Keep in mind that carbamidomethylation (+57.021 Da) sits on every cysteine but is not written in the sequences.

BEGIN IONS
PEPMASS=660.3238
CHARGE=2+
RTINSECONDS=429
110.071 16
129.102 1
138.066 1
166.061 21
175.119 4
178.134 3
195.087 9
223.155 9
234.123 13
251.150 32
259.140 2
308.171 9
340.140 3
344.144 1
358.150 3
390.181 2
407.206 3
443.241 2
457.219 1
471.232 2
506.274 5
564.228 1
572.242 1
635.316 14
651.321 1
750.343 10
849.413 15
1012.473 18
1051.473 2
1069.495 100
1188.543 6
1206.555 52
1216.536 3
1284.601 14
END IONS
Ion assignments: [(175.119, "y1"), (407.206, "y3"), (506.274, "y4"), (635.316, "y5"), (750.343, "y6"), (849.413, "y7"), (1012.473, "y8"), (1069.495, "y9"), (1206.555, "y10"), (251.150, "b2"), (308.171, "b3"), (471.232, "b4"), (457.219, "b8^2"), (259.140, "y2-NH3"), (390.181, "y3-NH3"), (1188.543, "y10-H2O"), (223.155, "a2"), (443.241, "a4"), (651.321, "precursor-H2O^2"), (195.087, "internal-HG"), (344.144, "internal-VDE"), (358.150, "internal-HGY"), (110.071, "H immonium")]
Interpretation: IHGYVDEVMTR (99%)
Modifications: none | Chemical formula: C57H90N16O18S | Mass error: -0.7 ppm | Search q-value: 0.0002 | Observed mass: 1318.633 Da

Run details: Enzyme used for proteolysis: trypsin. Instrument | Orbitrap Fusion Lumos.